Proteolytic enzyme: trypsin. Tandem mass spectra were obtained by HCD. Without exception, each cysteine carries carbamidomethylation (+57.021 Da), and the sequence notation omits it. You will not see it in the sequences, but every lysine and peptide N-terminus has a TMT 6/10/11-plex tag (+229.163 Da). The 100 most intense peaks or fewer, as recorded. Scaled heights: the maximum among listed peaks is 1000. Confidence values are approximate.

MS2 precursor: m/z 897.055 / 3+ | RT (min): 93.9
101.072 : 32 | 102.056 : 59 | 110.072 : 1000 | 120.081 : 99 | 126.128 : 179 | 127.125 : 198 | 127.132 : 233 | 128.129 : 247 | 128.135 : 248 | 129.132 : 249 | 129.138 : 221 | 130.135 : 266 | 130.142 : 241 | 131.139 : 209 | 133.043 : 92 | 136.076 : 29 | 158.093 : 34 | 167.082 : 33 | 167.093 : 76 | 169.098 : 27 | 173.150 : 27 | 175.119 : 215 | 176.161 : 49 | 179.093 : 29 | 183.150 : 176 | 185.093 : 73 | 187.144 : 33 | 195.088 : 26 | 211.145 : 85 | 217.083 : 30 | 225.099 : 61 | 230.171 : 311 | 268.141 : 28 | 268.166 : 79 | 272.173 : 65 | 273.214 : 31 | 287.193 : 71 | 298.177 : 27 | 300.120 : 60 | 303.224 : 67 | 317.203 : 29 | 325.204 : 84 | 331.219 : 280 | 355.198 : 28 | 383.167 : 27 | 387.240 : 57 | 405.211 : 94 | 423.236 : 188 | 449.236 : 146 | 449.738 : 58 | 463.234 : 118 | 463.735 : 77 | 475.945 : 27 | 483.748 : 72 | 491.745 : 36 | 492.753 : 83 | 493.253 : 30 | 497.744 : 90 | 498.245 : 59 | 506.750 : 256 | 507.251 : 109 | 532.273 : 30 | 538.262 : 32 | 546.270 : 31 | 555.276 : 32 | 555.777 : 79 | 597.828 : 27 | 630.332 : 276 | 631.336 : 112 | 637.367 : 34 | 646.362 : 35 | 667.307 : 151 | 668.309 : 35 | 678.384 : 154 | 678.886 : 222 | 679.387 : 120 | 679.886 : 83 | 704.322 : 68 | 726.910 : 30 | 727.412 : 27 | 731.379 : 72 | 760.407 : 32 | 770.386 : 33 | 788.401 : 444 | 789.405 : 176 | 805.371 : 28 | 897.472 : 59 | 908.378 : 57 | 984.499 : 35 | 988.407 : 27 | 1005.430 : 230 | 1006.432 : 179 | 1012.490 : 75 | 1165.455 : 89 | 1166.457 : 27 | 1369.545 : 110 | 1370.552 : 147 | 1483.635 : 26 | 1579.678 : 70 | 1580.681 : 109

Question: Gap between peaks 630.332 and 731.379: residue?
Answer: For a gap of 101.047, the match is threonine (T), with residue mass 101.048.

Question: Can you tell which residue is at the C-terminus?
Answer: R, arginine.

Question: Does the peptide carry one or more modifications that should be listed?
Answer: Yes, the following: phosphorylation on S16.

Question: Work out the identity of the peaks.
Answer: 175.119 -> y1 | 423.236 -> y3 | 538.262 -> y4 | 667.307 -> y5 | 331.219 -> b1 | 630.332 -> b4 | 731.379 -> b5 | 788.401 -> b6 | 463.234 -> b7++ | 1012.490 -> b8 | 506.750 -> b8++ | 555.276 -> b9++ | 158.093 -> y1-NH3 | 908.378 -> y8-H3PO4 | 1005.430 -> y9-H3PO4 | 1165.455 -> y10-H3PO4 | 1369.545 -> y12-H3PO4 | 1579.678 -> y14-H3PO4 | 770.386 -> b6-H2O | 497.744 -> b8-H2O++ | 546.270 -> b9-H2O++ | 303.224 -> a1 | 760.407 -> a6 | 984.499 -> a8 | 167.082 -> int PS-H2O | 167.093 -> int GH-CO | 183.150 -> int PI-CO | 185.093 -> int PS | 195.088 -> int GH | 211.145 -> int PI | 217.083 -> int DT | 225.099 -> int HS | 268.166 -> int PIG | 298.177 -> int SPI | 300.120 -> int PSD | 355.198 -> int SPIG | 383.167 -> int TGHS | 102.056 -> imm. E | 110.072 -> imm. H | 120.081 -> imm. F | 133.043 -> imm. C(cam) | 230.171 -> intact tag | 126.128 -> reporter ion | 127.125 -> reporter ion | 127.132 -> reporter ion | 128.129 -> reporter ion | 128.135 -> reporter ion | 129.132 -> reporter ion | 129.138 -> reporter ion | 130.135 -> reporter ion | 130.142 -> reporter ion | 131.139 -> reporter ion | 463.735 -> b7++ 13C | 498.245 -> b8-H2O++ 13C | 507.251 -> b8++ 13C | 631.336 -> b4 13C | 668.309 -> y5 13C | 789.405 -> b6 13C | 1006.432 -> y9-H3PO4 13C | 1166.457 -> y10-H3PO4 13C | 1370.552 -> y12-H3PO4 13C | 1580.681 -> y14-H3PO4 13C

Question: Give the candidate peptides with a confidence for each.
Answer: TPSDTGHSPIGFCPGS[+79.9663]DEDFTR
How sure: confident

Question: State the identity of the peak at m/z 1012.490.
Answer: The ion b8 gives the peak at m/z 1012.490; it corresponds to the first 8 residues (TPSDTGHS), charge 1+.